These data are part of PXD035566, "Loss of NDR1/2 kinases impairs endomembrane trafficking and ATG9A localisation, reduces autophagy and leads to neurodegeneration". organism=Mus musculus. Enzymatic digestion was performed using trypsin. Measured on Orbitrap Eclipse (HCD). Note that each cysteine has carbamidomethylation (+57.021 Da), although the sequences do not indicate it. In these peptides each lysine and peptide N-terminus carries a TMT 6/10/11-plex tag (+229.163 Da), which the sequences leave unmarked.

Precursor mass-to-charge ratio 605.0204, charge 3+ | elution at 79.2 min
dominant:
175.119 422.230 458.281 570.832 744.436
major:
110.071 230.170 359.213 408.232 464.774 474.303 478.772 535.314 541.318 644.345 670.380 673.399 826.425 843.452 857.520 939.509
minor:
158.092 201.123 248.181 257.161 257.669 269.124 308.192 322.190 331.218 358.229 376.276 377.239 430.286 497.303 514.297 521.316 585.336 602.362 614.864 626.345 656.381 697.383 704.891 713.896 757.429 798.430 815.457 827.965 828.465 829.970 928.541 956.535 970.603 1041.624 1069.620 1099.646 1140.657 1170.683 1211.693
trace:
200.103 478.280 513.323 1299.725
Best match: QREAELLAAQSLVR (secure, 99%)
PTMs: only the fixed ones | Elemental formula: C75[13C]4H138N23[15N]O24 | Explained intensity: 66% | Bond coverage: 12 of 13 | Taxon: Mus musculus | Observed mass: 1812.039 Da | Residues whose order the peaks leave open: L12-V13
Labelled peaks: 744.436 [y7] | 422.230 [b5++] | 175.119 [y1] | 570.832 [b8++] | 230.170 [intact tag] | 826.425 [b5-NH3] | 673.399 [y6] | 535.314 [b7++] | 857.520 [y8] | 478.772 [b6++] | 843.452 [b5] | 670.380 [b10++] | 541.318 [y10-H2O++] | 939.509 [b6-NH3] | 474.303 [y4] | 697.383 [b4-NH3] | 970.603 [y9] | 602.362 [y5] | 956.535 [b6] | 626.345 [b3-NH3] | 704.891 [b11-H2O++] | 713.896 [b11++] | 257.161 [y2-NH3] | 257.669 [b2++] | 158.092 [y1-NH3] | 1170.683 [y11] | 201.123 [SL internal] | 322.190 [b3++] | 585.336 [y5-NH3] | 358.229 [b1] | 1211.693 [b9] | 815.457 [a5] | 497.303 [b2-NH3] | 1069.620 [b7] | 928.541 [a6] | 1140.657 [b8] | 1041.624 [a7] | 1099.646 [y10] | 200.103 [AQ internal] | 1299.725 [y12]